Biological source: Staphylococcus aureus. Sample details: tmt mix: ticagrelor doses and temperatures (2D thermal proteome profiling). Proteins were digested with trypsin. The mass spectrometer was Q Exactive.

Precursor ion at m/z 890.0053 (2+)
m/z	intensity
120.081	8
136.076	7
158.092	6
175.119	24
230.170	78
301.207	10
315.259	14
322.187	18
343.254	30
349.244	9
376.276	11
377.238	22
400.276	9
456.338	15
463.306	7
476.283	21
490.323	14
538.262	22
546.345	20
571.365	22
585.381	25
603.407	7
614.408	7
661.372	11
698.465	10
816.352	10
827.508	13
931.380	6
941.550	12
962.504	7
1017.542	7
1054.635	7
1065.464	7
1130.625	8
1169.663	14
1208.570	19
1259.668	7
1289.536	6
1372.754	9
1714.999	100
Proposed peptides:
1. [+229.1629]-LLELENIDM[+15.9949]SK[+229.1629] (prob. 0.99)
Modified residues: a TMT 6/10/11-plex tag on the N-terminus, oxidation on M9 and a TMT 6/10/11-plex tag on K11 | Calculated monoisotopic mass: 1777.9901 Da | Precursor error: +3.3 ppm | Bond coverage: 10 of 10 | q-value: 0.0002
Peak assignments: whole tag = 230.170; b1 = 343.254; b3 = 585.381; y3-CH4SO = 546.345; b2 = 456.338; b8 = 1169.663; a1 = 315.259; b5 = 827.508; b6 = 941.550; y4-CH4SO = 661.372; y1 = 376.276; b4 = 698.465; y10-CH4SO = 1372.754; y8-CH4SO = 1130.625; y7-CH4SO = 1017.542; y2 = 463.306; y9-CH4SO = 1259.668; b7 = 1054.635